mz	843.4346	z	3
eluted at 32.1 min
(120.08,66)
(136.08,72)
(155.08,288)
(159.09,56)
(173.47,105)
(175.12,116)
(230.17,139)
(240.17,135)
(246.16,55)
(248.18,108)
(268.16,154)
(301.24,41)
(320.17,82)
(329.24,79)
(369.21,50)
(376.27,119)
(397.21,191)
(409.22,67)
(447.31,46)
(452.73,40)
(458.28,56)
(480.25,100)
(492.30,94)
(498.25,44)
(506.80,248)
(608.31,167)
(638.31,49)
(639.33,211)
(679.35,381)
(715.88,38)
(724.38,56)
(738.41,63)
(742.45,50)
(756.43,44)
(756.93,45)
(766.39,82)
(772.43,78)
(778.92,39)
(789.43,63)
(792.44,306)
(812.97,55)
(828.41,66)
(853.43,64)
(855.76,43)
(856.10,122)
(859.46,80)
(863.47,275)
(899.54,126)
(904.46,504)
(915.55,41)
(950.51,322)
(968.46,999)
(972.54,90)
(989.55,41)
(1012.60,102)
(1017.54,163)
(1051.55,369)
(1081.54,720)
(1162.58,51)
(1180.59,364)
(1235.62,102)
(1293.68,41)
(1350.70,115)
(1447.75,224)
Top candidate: (+229.16)-VYM(+15.99)VDDIPGIETSALAQAYAR, 0.99
Mods: a TMT 6/10/11-plex tag on the N-terminus and oxidation on M3 | Calculated monoisotopic mass: 2527.2831 Da | Error: -0.5 ppm | Share of listed intensity explained: 75% | Bond coverage: 20 of 20 | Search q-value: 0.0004 | Species: Chaetomium thermophilum | Observed mass: 2527.282 Da
Ion assignments:
(120.08,66) = ?
(136.08,72) = immonium Y
(155.08,288) = internal PG
(159.09,56) = ?
(173.47,105) = ?
(175.12,116) = y1+
(230.17,139) = cleaved tag
(240.17,135) = ?
(246.16,55) = y2+
(248.18,108) = ?
(268.16,154) = internal IPG
(301.24,41) = a1+
(320.17,82) = ?
(329.24,79) = b1+
(369.21,50) = ?
(376.27,119) = ?
(397.21,191) = internal PGIE
(409.22,67) = y3+
(447.31,46) = ?
(452.73,40) = ?
(458.28,56) = ?
(480.25,100) = y4+
(492.30,94) = b2+
(498.25,44) = internal PGIET
(506.80,248) = ?
(608.31,167) = y5+
(638.31,49) = ?
(639.33,211) = b3+
(679.35,381) = y6+
(715.88,38) = ?
(724.38,56) = y14++
(738.41,63) = b4+
(742.45,50) = ?
(756.43,44) = ?
(756.93,45) = ?
(766.39,82) = ?
(772.43,78) = ?
(778.92,39) = ?
(789.43,63) = b5-CH4SO+
(792.44,306) = y7+
(812.97,55) = ?
(828.41,66) = ?
(853.43,64) = b5+
(855.76,43) = ?
(856.10,122) = ?
(859.46,80) = ?
(863.47,275) = y8+
(899.54,126) = ?
(904.46,504) = b6-CH4SO+
(915.55,41) = ?
(950.51,322) = y9+
(968.46,999) = b6+
(972.54,90) = ?
(989.55,41) = ?
(1012.60,102) = ?
(1017.54,163) = b7-CH4SO+
(1051.55,369) = y10+
(1081.54,720) = b7+
(1162.58,51) = y11-H2O+
(1180.59,364) = y11+
(1235.62,102) = b9+
(1293.68,41) = y12+
(1350.70,115) = y13+
(1447.75,224) = y14+

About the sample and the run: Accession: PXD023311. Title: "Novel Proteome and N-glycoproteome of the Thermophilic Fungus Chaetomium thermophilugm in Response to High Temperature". Biological source: Thermochaetoides thermophila. Cleavage enzyme: trypsin. The instrument was Q Exactive Plus, and the fragmentation method was HCD.